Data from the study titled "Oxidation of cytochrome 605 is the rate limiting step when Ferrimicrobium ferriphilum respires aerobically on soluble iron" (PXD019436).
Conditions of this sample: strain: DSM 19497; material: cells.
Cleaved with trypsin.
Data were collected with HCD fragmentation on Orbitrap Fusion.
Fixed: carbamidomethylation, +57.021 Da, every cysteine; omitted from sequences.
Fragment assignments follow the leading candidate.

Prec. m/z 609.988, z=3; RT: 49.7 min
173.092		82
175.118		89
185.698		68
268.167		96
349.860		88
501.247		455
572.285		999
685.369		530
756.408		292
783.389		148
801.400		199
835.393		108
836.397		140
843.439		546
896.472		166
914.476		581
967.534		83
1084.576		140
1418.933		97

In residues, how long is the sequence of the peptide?
A total of 17 residues.

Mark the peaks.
{"b2": 173.092, "y1": 175.118, "b3-H2O": 268.167, "y3": 501.247, "y4": 572.285, "y5": 685.369, "y6": 756.408, "b8-H2O": 783.389, "b8": 801.400, "y7": 843.439, "b9-H2O": 896.472, "b9": 914.476, "y10": 1084.576}

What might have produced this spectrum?
ATISLEEGIASAIAYYR, 99%

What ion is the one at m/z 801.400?
The m/z 801.400 peak is b8, meaning the first 8 residues (ATISLEEG), charge 1+.

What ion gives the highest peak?
m/z: 572.285 | Ion: y4 | Description: the last 4 residues (AYYR), charge 1+